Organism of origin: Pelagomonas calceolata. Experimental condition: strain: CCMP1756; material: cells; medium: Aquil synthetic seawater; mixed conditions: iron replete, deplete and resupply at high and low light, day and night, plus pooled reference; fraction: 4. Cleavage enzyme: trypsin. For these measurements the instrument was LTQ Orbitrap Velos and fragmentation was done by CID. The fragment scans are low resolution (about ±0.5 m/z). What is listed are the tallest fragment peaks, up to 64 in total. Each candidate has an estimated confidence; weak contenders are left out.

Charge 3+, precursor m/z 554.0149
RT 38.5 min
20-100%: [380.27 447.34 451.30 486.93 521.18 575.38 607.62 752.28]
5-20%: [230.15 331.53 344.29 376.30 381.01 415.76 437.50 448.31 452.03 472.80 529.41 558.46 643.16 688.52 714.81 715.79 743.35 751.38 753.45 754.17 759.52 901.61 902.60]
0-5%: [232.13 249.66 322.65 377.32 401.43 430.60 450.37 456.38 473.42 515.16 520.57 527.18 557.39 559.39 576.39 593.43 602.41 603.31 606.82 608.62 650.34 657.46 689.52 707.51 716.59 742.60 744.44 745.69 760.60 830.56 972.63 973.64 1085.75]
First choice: [+229.1629]-K[+229.1629]GDAAALQAK[+229.1629] (0.99)
Mods: a TMT 6/10/11-plex tag on the N-terminus, a TMT 6/10/11-plex tag on K1 and a TMT 6/10/11-plex tag on K10 | Mass error: -3.6 ppm | Bond coverage: 4 of 9 | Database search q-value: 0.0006 | Protein: PCI domain-containing protein (PECAL_6P16550, A0A8J2SY68) | Neutral mass: 1659.023 Da
Peak assignments:
ion	m/z
y1	376.30
y1 M+1	377.32
y5++ or b3++	380.27
y6++ or b4++	415.76
y2	447.34
y2 M+1	448.31
y7++ or b5++	451.30
b6++	486.93
y3-H2O	557.39
y3-NH3	558.46
y3	575.38
y3 M+1	576.39
b8++	607.62
b9++	643.16
y4	688.52
y4 M+1	689.52
b3 or y5	759.52
y7 or b5	901.61
b6	972.63
b6 M+1	973.64
b7	1085.75